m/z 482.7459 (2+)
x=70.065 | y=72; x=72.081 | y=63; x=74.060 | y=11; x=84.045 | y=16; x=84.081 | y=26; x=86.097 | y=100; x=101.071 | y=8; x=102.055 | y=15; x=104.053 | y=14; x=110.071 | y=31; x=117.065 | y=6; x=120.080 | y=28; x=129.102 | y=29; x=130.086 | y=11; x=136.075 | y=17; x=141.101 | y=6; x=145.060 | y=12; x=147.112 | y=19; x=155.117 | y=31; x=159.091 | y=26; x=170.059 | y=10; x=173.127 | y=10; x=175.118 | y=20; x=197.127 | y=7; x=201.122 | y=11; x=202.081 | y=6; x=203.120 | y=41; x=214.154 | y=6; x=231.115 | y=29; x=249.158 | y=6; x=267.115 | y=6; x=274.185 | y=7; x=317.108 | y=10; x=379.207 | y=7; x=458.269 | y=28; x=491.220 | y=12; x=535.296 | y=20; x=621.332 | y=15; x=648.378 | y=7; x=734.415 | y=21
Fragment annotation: y1 at 175.118 | y3 at 379.207 | y5 at 535.296 | y6 at 648.378 | b2 at 145.060 | b3 at 202.081 | b4 at 317.108 | a2 at 117.065 | immonium V at 72.081 | immonium L/I at 86.097 | immonium F at 120.080
Candidates, best first: {"SGGDLGVFGR": "99%"}
Modified residues: none
Formula: C41H65N13O14
Precursor mass error: -0.2 ppm
Matched intensity: 34%
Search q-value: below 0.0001
Protein: Peptidyl-prolyl cis-trans isomerase (PIN1, A0A671U947)
Location: 111-120
Observed mass: 963.477 Da
Order not shown by the fragments: S1-G2, G6-V7, F8-G9

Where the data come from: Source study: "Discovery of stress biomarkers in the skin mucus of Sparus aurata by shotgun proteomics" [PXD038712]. Source species: Sparus aurata. Recorded for this sample: material: skin mucus; treatment: hypoxia. The proteins underwent trypsin digestion. Recorded on Q Exactive.